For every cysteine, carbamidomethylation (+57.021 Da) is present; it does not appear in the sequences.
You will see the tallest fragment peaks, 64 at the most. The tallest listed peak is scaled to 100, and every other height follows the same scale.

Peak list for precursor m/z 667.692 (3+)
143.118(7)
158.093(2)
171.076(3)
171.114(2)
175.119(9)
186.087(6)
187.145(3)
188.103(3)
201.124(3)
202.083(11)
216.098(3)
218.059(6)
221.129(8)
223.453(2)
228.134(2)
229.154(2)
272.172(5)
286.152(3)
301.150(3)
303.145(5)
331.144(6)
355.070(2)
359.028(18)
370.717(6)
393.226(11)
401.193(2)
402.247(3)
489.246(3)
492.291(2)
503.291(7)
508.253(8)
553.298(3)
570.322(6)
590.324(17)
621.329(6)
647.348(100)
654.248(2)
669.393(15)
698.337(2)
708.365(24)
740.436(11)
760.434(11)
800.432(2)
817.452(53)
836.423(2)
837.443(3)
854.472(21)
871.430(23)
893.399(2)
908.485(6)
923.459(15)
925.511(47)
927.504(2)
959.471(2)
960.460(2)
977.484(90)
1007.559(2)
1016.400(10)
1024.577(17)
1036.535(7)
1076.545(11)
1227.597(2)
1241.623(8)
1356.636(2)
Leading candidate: KVDLNVANAVCGIGSTVQR
ID confidence: 99%
Other candidates: none
Calculated mass: 2000.0473 Da
Share of listed intensity explained: 73%
Backbone bonds with an ion: 13 of 18
Precursor neutral mass: 2000.054 Da
Stretches of unproven order: K1-N5, V17-Q18
Ions assigned: 143.118 [int VA-CO] | 158.093 [y1-NH3] | 171.114 [int VA] | 175.119 [y1] | 186.087 [int AN] | 201.124 [int TV] | 218.059 [int CG] | 228.134 [int LN] | 286.152 [y2-NH3] | 331.144 [int AVC] | 370.717 [b7²⁺] | 402.247 [y3] | 489.246 [y9²⁺] | 503.291 [y4] | 553.298 [b5-NH3] | 570.322 [b5] | 590.324 [y5] | 621.329 [b12²⁺] | 647.348 [y6] | 669.393 [b6] | 740.436 [b7] | 760.434 [y7] | 800.432 [y8-NH3] | 817.452 [y8] | 837.443 [b8-NH3] | 854.472 [b8] | 908.485 [b9-NH3] | 925.511 [b9] | 959.471 [y9-H2O] | 960.460 [y9-NH3] | 977.484 [y9] | 1007.559 [b10-NH3] | 1024.577 [b10] | 1076.545 [y10] | 1241.623 [b12]

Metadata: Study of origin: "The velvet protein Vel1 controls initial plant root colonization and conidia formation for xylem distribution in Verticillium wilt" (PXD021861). Sample species: Verticillium dahliae JR2. The sample: strain: JR2; material: mycelium; medium: potato dextrose medium; time: 72 h growth; extract: GFP-Trap affinity pull-down. Digestion of the proteins employed trypsin. Measured on Q Exactive HF. These are deconvoluted peaks, so an ion of higher charge, the precursor included, can appear at its 1+ m/z.